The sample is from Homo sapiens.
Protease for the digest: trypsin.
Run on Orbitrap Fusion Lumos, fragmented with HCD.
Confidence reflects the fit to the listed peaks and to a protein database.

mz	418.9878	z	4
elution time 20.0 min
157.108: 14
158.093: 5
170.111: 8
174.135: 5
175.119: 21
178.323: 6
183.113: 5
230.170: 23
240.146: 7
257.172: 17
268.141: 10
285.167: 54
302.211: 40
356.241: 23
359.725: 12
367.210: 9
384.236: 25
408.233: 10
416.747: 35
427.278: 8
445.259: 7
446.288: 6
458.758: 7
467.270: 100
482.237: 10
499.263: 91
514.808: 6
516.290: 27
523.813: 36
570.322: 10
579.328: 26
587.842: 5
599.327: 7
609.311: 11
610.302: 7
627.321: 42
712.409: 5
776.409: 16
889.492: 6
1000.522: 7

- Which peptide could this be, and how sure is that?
  RQVDQLTNDK(+229.16)AR (confident)

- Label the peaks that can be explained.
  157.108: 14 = y1-H2O
158.093: 5 = y1-NH3
170.111: 8 = none
174.135: 5 = none
175.119: 21 = y1
178.323: 6 = none
183.113: 5 = none
230.170: 23 = tag ion
240.146: 7 = none
257.172: 17 = a2
268.141: 10 = b2-NH3
285.167: 54 = b2
302.211: 40 = y3²⁺
356.241: 23 = a3
359.725: 12 = y4²⁺
367.210: 9 = b3-NH3
384.236: 25 = b3
408.233: 10 = y5-NH3²⁺
416.747: 35 = y5²⁺
427.278: 8 = none
445.259: 7 = none
446.288: 6 = none
458.758: 7 = y6-NH3²⁺
467.270: 100 = y6²⁺
482.237: 10 = b4-NH3
499.263: 91 = b4
514.808: 6 = y7-H2O²⁺
516.290: 27 = none
523.813: 36 = y7²⁺
570.322: 10 = none
579.328: 26 = y8-NH3²⁺
587.842: 5 = y8²⁺
599.327: 7 = a5
609.311: 11 = b5-H2O
610.302: 7 = b5-NH3
627.321: 42 = b5
712.409: 5 = none
776.409: 16 = none
889.492: 6 = none
1000.522: 7 = none

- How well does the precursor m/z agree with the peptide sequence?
  That is an error of +0.1 ppm, since the calculated m/z is 418.9878.